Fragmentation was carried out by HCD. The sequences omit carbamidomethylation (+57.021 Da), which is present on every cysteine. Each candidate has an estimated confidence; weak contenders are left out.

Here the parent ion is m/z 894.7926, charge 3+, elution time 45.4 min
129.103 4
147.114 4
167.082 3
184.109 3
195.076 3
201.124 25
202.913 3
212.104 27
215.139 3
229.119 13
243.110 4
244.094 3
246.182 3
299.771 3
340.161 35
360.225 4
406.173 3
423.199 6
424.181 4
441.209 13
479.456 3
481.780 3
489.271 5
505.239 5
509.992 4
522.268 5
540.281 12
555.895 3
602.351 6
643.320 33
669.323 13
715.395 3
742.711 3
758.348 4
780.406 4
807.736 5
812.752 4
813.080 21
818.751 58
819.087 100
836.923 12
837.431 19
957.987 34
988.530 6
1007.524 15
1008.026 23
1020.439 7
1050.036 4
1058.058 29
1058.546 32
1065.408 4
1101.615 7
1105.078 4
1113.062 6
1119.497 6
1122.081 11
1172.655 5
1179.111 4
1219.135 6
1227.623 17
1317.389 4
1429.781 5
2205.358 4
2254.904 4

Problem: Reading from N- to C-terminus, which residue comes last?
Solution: Lysine (K)

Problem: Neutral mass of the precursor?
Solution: Taking the proton mass 1.00728 off the m/z and then multiplying by 3 gives 2681.356 Da.

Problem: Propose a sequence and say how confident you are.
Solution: VEPNQTVEINEQEALEEKLENVK
Conf.: 99%

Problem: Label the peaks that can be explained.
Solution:
819.087 → y21^3 isotope
818.751 → y21^3
340.161 → int. PNQ
957.987 → y16^2
1058.058 → y18^2
201.124 → a2
1008.026 → y17^2 isotope
837.431 → y14^2 isotope
1227.623 → y21^2
1007.524 → y17^2
229.119 → b2
669.323 → b6
441.209 → int. PNQT
540.281 → int. PNQTV
836.923 → y14^2
1122.081 → y19^2
1101.615 → y9
1113.062 → y19-H2O^2
602.351 → y5
988.530 → y8
1172.655 → y10
489.271 → y4
1429.781 → y12
1179.111 → y20^2
147.114 → y1
360.225 → y3
129.103 → y1-H2O
715.395 → y12^2
246.182 → y2